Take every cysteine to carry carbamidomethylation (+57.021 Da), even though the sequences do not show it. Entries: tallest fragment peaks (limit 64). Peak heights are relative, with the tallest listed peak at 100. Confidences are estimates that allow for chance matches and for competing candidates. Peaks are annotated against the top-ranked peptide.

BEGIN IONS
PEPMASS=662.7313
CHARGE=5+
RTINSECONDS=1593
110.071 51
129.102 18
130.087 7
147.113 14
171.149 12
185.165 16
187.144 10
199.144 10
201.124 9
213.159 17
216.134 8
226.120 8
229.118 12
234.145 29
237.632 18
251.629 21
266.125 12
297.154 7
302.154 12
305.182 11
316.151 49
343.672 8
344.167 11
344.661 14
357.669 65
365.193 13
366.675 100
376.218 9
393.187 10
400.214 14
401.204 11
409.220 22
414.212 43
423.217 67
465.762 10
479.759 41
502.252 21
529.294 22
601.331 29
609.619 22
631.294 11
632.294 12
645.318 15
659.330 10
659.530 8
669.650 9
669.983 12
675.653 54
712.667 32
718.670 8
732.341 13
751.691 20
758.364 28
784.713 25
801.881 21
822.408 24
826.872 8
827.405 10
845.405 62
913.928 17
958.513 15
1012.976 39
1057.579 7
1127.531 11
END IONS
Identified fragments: 110.07 [Imm-H], 129.10 [y1-H2O], 130.09 [y1-NH3], 147.11 [y1], 171.15 [int. VV-CO], 185.17 [int. LV-CO], 199.14 [int. VV], 201.12 [int. VE-CO], 213.16 [int. LV], 216.13 [y2-H2O], 226.12 [int. PQ], 229.12 [int. VE], 234.15 [y2], 251.63 [b4 2+], 266.13 [b2], 297.15 [int. PQA], 305.18 [y3], 316.15 [b5 2+], 357.67 [b6-H2O 2+], 365.19 [b3], 366.68 [b6 2+], 376.22 [y4], 414.21 [b7-H2O 2+], 423.22 [b7 2+], 479.76 [b8 2+], 502.25 [b4], 529.29 [b9 2+], 601.33 [y6], 609.62 [y17 3+], 631.29 [b5], 645.32 [y12 2+], 659.33 [prec-NH3 5+], 659.53 [prec-NH3 5+ 13C], 675.65 [y19 3+], 718.67 [y20 3+], 732.34 [b6], 751.69 [y21 3+], 758.36 [y14 2+], 784.71 [y22 3+], 801.88 [y15 2+], 822.41 [y23 3+], 845.41 [y16 2+], 913.93 [y17 2+], 958.51 [b8], 1012.98 [y19 2+], 1057.58 [b9]
Rank 1: HQVHETLLVVEPTHSSPEGSCREVPQAASK
Confidence: firm
Modified residues: only the fixed ones
Formula: C140H225N43O48S
Precursor error: -0.2 ppm
Backbone bonds with an ion: 20 of 29
Neutral mass: 3308.620 Da
Order taken from the database: H1-Q2, P12-T13, P17-E18, G19-V24, P25-Q26

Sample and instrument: Which fragmentation method? HCD. Material: synthetic peptides.